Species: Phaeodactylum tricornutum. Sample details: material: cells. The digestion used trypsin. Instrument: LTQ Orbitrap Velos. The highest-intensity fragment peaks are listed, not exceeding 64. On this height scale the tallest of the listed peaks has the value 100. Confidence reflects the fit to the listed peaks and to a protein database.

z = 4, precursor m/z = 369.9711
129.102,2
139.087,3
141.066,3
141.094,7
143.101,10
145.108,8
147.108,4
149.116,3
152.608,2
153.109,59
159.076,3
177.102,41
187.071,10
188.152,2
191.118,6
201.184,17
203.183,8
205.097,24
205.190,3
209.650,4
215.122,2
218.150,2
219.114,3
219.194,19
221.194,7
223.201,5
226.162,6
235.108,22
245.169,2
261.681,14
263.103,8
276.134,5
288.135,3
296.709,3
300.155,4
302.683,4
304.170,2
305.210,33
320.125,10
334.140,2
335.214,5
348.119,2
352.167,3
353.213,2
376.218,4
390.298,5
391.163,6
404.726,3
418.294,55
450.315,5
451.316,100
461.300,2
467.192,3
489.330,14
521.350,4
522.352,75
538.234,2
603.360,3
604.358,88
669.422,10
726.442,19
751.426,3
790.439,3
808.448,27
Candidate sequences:
1. [+304.2054]-IADFGFAK[+304.2054] [strong]
Elemental formula: C56[13C]14H109N15[15N]2O17
Calculated monoisotopic mass: 1475.8598 Da
Precursor mass error: -3.0 ppm
Share of listed intensity explained: 73%
Backbone bonds with an ion: 7 of 7
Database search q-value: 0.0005
Neutral mass: 1475.855 Da
Stretches of unproven order: none
Annotated peaks:
129.102,2 "n/a"
139.087,3 "n/a"
141.066,3 "n/a"
141.094,7 "n/a"
143.101,10 "n/a"
145.108,8 "n/a"
147.108,4 "n/a"
149.116,3 "n/a"
152.608,2 "n/a"
153.109,59 "n/a"
159.076,3 "AD-CO internal"
177.102,41 "FG-CO internal"
187.071,10 "AD internal"
188.152,2 "n/a"
191.118,6 "FA-CO internal"
201.184,17 "n/a"
203.183,8 "n/a"
205.097,24 "FG internal"
205.190,3 "n/a"
209.650,4 "n/a"
215.122,2 "n/a"
218.150,2 "n/a"
219.114,3 "FA internal"
219.194,19 "n/a"
221.194,7 "n/a"
223.201,5 "n/a"
226.162,6 "y_1^2"
235.108,22 "DF-CO internal"
245.169,2 "n/a"
261.681,14 "y_2^2"
263.103,8 "DF internal"
276.134,5 "GFA internal"
288.135,3 "n/a"
296.709,3 "n/a"
300.155,4 "n/a"
302.683,4 "n/a"
304.170,2 "n/a"
305.210,33 "tag ion"
320.125,10 "DFG internal"
334.140,2 "ADF internal"
335.214,5 "y_3^2"
348.119,2 "n/a"
352.167,3 "FGF internal"
353.213,2 "n/a"
376.218,4 "n/a"
390.298,5 "a_1"
391.163,6 "n/a"
404.726,3 "n/a"
418.294,55 "b_1"
450.315,5 "n/a"
451.316,100 "y_1"
461.300,2 "n/a"
467.192,3 "DFGF internal"
489.330,14 "b_2"
521.350,4 "n/a"
522.352,75 "y_2"
538.234,2 "n/a"
603.360,3 "n/a"
604.358,88 "b_3"
669.422,10 "y_3"
726.442,19 "y_4"
751.426,3 "b_4"
790.439,3 "b_5-H2O"
808.448,27 "b_5"